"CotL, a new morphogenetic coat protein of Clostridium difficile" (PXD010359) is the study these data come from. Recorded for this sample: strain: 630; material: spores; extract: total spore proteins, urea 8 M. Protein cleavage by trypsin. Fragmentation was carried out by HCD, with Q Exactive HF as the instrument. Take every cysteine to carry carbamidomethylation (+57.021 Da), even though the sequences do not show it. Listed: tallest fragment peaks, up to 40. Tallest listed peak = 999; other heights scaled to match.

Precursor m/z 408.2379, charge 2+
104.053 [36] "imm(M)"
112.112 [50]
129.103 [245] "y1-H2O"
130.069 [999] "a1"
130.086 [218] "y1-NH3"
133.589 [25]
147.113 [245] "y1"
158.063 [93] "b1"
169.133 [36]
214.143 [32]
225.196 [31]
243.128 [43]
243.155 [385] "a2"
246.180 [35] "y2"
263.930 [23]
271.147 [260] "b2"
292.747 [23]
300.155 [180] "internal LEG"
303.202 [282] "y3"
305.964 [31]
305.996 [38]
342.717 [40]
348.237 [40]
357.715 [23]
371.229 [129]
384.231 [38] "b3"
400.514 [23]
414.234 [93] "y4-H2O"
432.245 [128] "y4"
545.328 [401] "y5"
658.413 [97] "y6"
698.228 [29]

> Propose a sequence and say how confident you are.
[Delta:H(2)C(2)]-MLLEGVK (confidence 0.85); or something else (confidence 0.15)